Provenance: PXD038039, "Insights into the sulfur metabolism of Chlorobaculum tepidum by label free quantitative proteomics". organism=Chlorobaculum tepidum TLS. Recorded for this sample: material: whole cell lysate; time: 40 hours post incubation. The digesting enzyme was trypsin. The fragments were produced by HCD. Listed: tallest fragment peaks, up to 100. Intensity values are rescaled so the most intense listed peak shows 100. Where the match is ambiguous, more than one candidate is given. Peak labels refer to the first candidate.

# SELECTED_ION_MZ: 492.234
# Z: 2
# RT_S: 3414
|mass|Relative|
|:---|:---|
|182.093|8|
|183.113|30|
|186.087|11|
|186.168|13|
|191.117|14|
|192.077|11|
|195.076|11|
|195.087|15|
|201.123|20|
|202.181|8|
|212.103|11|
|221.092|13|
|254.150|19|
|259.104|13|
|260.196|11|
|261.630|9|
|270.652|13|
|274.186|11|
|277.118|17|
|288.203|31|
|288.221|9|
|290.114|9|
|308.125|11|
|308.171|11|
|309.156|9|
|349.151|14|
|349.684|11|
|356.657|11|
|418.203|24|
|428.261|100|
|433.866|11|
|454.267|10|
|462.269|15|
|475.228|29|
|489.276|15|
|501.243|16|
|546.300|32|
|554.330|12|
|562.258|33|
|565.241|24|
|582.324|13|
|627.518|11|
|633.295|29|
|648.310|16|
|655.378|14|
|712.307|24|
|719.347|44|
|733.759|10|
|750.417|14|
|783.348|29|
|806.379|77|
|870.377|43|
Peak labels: y3 +QDR = 418.203, y4 +M(ox) = 565.241, y5 +F = 712.307, y5(2+) = 356.657, y6 +A = 783.348, y7 +S = 870.377, b2 +IS = 201.123, y4-64 = 501.243, y5-64 = 648.310, y6-64 = 719.347, y7-64 = 806.379, b2-18 = 183.113, b3-18 = 254.150
Hits:
* ISAFM(ox)QDR (confidence 99%)
Mods: oxidation on M5
Molecular formula: C41H66N12O14S
Calculated monoisotopic mass: 982.4542 Da
Intensity explained: 37%
From protein: NADH-quinone oxidoreductase subunit H (nuoH, Q8KEB9)
Location: 52-59
Species: Chlorobaculum tepidum
Residues the ladder does not order: Q6-R8